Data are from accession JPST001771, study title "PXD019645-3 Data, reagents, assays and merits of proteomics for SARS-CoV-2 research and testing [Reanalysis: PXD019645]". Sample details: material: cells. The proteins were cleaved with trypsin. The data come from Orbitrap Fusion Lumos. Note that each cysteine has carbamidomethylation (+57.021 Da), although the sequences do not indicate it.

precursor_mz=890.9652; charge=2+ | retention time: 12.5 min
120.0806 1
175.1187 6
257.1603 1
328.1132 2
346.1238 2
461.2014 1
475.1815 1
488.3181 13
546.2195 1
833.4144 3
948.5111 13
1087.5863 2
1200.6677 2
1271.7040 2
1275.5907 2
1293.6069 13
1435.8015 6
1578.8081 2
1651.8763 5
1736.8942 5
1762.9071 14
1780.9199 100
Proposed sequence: ESEFALRPTFDLTVR, probability 90%
Mods: none
Elemental formula: C80H125N21O25
Monoisotopic mass: 1779.9155 Da
Matched intensity: 89%
Cleavages seen: 5 of 14
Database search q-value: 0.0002
Stretches of unproven order: S2-E3, F4-R7, P8-D11, L12-V14
What each peak is: 120.0806 is imm(F), 175.1187 is y1, 257.1603 is y2-NH3, 328.1132 is b3-H2O, 346.1238 is b3, 461.2014 is PTFD internal, 475.1815 is b4-H2O, 488.3181 is y4, 546.2195 is b5-H2O, 833.4144 is b7, 948.5111 is y8, 1087.5863 is y9-NH3, 1200.6677 is y10-NH3, 1271.7040 is y11-NH3, 1275.5907 is b11-H2O, 1293.6069 is b11, 1435.8015 is y12, 1651.8763 is y14, 1780.9199 is p